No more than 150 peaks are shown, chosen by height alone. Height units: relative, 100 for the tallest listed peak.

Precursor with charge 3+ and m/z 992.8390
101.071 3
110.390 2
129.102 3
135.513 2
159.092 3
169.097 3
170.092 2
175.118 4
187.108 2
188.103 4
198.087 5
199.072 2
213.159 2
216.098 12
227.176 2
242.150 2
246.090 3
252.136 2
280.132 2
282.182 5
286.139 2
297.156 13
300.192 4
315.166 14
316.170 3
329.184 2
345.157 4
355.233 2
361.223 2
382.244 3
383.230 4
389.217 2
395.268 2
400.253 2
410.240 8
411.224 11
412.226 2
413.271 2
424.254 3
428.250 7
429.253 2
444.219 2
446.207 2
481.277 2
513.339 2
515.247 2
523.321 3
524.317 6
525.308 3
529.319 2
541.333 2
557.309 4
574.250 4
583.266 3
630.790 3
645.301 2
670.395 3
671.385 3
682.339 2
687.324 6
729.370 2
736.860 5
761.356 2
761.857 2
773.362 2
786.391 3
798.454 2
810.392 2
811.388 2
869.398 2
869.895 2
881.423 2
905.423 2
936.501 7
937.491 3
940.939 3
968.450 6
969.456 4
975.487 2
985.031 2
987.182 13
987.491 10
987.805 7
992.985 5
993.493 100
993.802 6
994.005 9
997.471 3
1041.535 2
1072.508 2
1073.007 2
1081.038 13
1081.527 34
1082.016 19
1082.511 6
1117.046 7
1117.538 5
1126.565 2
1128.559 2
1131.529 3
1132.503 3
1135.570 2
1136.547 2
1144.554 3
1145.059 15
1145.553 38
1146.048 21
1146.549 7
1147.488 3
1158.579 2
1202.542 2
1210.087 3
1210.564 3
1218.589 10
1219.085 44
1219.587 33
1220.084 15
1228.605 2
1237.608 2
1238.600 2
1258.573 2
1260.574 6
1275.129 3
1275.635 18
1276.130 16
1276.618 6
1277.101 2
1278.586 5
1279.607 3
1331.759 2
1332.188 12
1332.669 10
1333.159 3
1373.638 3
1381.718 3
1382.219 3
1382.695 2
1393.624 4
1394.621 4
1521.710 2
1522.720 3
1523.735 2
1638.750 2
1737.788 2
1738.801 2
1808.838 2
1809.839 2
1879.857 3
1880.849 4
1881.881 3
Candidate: QSVLLFGAPAIAATDKDFYSAQVMNYR (confidence 99%)
Theoretical neutral mass: 2975.4851 Da; Error: +3.4 ppm; Explained intensity: 37%; Backbone bonds with an ion: 19 of 26; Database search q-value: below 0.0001; Source protein: Peptidase M16 domain protein (Celly_2535, F0RIK8); Position in protein: 753-779; Taxon: Cellulophaga lytica; Order not shown by the fragments: Q1-S2, G7-A8, P9-I11, T14-D15, M24-Y26
Fragment assignments: a1 (101.071) | y1 (175.118) | a2 (188.103) | b2-H2O (198.087) | b2-NH3 (199.072) | b2 (216.098) | int PAI (282.182) | b3-H2O (297.156) | int SVL (300.192) | b3 (315.166) | b3 iso1 (316.170) | int VMN (345.157) | int LFGA (389.217) | a4 (400.253) | b4-H2O (410.240) | b4-NH3 (411.224) | b4-NH3 iso1 (412.226) | int PAIAA (424.254) | b4 (428.250) | b4 iso1 (429.253) | a5 (513.339) | b5-H2O (523.321) | b5-NH3 (524.317) | b5 (541.333) | y4 (583.266) | y10-H2O 2+ (630.790) | b6-H2O (670.395) | b6-NH3 (671.385) | y5 (682.339) | y12 2+ (761.356) | y12 2+ iso1 (761.857) | b8-H2O (798.454) | y6 (810.392) | y6 iso1 (811.388) | y14 2+ (869.398) | y14 2+ iso1 (869.895) | y7 (881.423) | y8 (968.450) | y8 iso1 (969.456) | y19-NH3 2+ (1072.508) | y19-NH3 2+ iso1 (1073.007) | y19 2+ (1081.038) | y9 (1131.529) | y21-NH3 2+ (1136.547) | y21 2+ (1145.059) | y21 2+ iso1 (1145.553) | y21 2+ iso2 (1146.048) | y21 2+ iso3 (1146.549) | y22-NH3 2+ (1210.087) | y22 2+ (1218.589) | y10-H2O (1260.574) | y23 2+ (1275.129) | y10 (1278.586) | y11 (1393.624) | y11 iso1 (1394.621) | y12 (1521.710) | y12 iso1 (1522.720) | y12 iso2 (1523.735) | y14 (1737.788) | y14 iso1 (1738.801) | y15 (1808.838) | y15 iso1 (1809.839) | y16 (1879.857) | y16 iso1 (1880.849)

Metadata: The study's record names Cellulophaga lytica and Pseudosulfitobacter pseudonitzschiae. The proteins were cleaved with trypsin. Instrument: Orbitrap Exploris 480, HCD.